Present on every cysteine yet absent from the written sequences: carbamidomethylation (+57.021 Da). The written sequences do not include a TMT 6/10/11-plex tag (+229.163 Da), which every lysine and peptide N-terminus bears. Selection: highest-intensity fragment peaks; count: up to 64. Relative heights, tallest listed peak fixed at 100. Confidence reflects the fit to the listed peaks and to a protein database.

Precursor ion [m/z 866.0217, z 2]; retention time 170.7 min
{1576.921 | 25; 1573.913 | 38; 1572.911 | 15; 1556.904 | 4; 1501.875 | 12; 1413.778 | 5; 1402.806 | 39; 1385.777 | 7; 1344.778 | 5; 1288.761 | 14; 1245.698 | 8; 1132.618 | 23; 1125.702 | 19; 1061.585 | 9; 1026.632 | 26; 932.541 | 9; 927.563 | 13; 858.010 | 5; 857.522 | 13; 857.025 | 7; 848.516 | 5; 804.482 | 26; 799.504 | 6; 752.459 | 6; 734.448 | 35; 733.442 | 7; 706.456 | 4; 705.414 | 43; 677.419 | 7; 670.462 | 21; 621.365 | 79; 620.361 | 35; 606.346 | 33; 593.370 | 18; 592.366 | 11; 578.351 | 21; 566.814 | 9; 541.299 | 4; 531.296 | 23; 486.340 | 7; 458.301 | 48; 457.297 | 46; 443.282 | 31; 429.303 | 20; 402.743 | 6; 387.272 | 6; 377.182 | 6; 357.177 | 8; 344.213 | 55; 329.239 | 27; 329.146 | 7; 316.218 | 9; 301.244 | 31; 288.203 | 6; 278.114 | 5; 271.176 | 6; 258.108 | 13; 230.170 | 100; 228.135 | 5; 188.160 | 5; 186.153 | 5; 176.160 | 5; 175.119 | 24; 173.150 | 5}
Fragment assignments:
175.119  y_1
228.135  VQ internal
230.170  cleaved tag
258.108  QE internal
271.176  y_2-NH3
278.114  NY internal
288.203  y_2
301.244  a_1
329.146  QEA internal
329.239  b_1
357.177  VQE internal
377.182  NYV internal
387.272  y_3
443.282  b_2
486.340  y_4
578.351  a_3
606.346  b_3
670.462  y_6
677.419  a_4
705.414  b_4
799.504  y_7
804.482  b_5
857.025  precursor-H2O++
857.522  precursor-H2O++ M+1
927.563  y_8
932.541  b_6
1026.632  y_9
1061.585  b_7
1125.702  y_10
1132.618  b_8
1245.698  b_9
1288.761  y_11
1344.778  b_10
1385.777  y_12-NH3
1402.806  y_12
Rank 1: VNYVVQEAIVVIR
Match confidence: 99%
PTMs: only the fixed ones | Intensity explained: 54% | Cleavages seen: 12 of 12 | Source protein: AP-2 complex subunit beta (AP2B1, P63010) | Observed mass: 1730.029 Da | Order taken from the database: none

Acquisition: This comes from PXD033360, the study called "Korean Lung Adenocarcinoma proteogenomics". Source species: Homo sapiens. Conditions of this sample: material: lung tissue; clinical group: never-smoker lung adenocarcinoma without EGFR or ALK alteration; extract: tryptic peptides, high-pH reversed-phase fraction, global proteome; fraction: 11. Proteins were proteolysed with trypsin. The measurements used Q Exactive as the mass spectrometer and HCD for fragmentation.